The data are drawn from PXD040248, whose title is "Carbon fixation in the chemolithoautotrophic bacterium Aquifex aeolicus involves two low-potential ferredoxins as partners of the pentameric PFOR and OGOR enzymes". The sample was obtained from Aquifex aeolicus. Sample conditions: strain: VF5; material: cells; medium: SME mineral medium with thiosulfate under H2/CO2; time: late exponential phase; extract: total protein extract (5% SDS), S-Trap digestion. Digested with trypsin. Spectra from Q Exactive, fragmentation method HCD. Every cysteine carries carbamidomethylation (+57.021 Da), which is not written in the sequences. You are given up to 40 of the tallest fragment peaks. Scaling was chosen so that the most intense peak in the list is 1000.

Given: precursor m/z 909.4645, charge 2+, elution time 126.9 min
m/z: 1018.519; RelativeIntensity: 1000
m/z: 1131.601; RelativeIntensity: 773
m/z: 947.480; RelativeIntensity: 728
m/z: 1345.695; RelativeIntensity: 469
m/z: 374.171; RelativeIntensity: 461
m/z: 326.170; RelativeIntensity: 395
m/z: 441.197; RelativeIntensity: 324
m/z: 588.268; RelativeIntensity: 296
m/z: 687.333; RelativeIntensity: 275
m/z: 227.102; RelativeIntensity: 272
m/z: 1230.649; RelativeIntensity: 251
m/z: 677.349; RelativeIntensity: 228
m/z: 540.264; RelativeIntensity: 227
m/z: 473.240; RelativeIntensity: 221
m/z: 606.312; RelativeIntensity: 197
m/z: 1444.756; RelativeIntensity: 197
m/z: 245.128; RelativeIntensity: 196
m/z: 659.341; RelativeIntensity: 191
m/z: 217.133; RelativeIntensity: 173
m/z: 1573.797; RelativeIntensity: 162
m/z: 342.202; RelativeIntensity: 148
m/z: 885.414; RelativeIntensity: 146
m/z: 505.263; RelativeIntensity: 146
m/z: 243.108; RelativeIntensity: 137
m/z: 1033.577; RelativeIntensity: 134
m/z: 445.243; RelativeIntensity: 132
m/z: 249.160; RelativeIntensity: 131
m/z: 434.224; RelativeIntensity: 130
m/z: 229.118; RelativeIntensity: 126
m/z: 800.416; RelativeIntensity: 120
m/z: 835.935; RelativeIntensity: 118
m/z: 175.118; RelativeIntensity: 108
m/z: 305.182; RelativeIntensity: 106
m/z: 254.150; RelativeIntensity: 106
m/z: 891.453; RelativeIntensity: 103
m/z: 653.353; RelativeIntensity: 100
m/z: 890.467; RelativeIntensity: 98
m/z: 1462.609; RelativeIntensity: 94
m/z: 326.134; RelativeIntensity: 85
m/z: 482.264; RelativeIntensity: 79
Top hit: FPEVDVIAGNVATAEGTK, 0.99
Modified residues: none | Molecular formula: C80H128N20O28 | Bond coverage: 14 of 17 | Cleavage: one end was not made by the enzyme
Peaks accounted for: 217.13 a2+; 227.10 PE internal; 229.12 EV internal; 243.11 AGN internal; 245.13 b2+; 305.18 y3+; 326.17 PEV internal; 374.17 b3+; 434.22 y4+; 441.20 PEVD internal; 445.24 a4+; 473.24 b4+; 505.26 y5+; 540.26 PEVDV internal; 588.27 b5+; 606.31 y6+; 653.35 PEVDVI internal; 659.34 y7-H2O+; 677.35 y7+; 687.33 b6+; 800.42 b7+; 835.94 y17++; 890.47 y9+; 947.48 y10+; 1018.52 y11+; 1131.60 y12+; 1345.70 y14+; 1444.76 y15+; 1573.80 y16+